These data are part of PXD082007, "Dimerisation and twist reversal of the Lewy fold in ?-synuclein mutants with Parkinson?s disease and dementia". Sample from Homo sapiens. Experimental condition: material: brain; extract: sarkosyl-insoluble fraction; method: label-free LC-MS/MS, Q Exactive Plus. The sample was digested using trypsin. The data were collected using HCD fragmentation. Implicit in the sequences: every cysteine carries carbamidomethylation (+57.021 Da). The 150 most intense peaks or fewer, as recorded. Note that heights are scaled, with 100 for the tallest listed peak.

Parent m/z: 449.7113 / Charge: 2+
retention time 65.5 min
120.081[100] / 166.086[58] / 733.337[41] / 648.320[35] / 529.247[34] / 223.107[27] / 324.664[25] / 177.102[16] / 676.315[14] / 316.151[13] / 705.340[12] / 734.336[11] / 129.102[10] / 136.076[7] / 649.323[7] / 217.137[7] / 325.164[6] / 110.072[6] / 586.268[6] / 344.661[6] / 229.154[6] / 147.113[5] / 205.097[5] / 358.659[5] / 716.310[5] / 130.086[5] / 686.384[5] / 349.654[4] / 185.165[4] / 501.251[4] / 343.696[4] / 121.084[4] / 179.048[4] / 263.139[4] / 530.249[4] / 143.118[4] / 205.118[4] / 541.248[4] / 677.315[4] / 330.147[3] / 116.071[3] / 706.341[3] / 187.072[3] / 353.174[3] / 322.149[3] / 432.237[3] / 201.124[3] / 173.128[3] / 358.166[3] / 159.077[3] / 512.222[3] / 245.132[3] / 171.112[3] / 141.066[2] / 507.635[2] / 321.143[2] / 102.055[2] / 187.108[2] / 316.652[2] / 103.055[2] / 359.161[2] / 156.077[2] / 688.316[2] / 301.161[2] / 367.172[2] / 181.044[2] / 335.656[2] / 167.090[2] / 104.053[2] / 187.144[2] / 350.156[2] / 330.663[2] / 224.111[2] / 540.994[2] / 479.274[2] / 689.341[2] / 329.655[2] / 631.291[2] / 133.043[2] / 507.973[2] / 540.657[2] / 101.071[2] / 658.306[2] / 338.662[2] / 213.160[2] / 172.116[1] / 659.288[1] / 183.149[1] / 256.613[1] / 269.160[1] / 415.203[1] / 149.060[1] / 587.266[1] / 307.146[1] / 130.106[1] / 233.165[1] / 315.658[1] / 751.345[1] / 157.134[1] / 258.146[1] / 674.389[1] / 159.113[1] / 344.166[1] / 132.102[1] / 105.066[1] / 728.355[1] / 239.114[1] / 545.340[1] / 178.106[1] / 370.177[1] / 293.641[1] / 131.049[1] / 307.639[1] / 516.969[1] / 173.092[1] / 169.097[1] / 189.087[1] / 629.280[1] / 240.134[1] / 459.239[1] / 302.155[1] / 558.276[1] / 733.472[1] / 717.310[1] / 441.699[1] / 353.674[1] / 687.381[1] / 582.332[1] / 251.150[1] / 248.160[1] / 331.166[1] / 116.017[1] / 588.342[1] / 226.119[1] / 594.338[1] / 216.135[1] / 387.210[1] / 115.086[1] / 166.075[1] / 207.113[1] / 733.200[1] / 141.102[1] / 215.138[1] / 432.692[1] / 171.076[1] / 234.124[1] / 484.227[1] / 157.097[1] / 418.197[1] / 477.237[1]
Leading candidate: SGRGGNFGF
ID confidence: almost certain
Mods: none
Monoisotopic mass: 897.4093 Da
Precursor mass error: -1.4 ppm
Bonds covered: 5 of 8
From protein: Heterogeneous nuclear ribonucleoproteins A2/B1 (HNRNPA2B1, P22626)
Position in protein: 201-209
Taxon: Homo sapiens
Precursor neutral mass: 897.408 Da
Cleavage: one end was not made by the enzyme
Order taken from the database: S1-R3
What each peak is: 120.081 immonium F; 121.084 immonium F 13C; 166.086 y1; 167.090 y1 13C; 205.097 y2-H2O; 223.107 y2; 224.111 y2 13C; 256.613 b6-NH3++; 301.161 b3; 329.655 b7-H2O++; 330.147 b7-NH3++; 338.662 b7++; 358.166 b8-H2O++; 358.659 b8-NH3++; 359.161 b8-NH3++ 13C; 367.172 b8++; 370.177 y3; 387.210 a5; 415.203 b5; 501.251 a6; 512.222 b6-NH3; 529.247 b6; 530.249 b6 13C; 648.320 a7; 649.323 a7 13C; 658.306 b7-H2O; 659.288 b7-NH3; 676.315 b7; 677.315 b7 13C; 705.340 a8; 706.341 a8 13C; 716.310 b8-NH3; 717.310 b8-NH3 13C; 733.337 b8; 734.336 b8 13C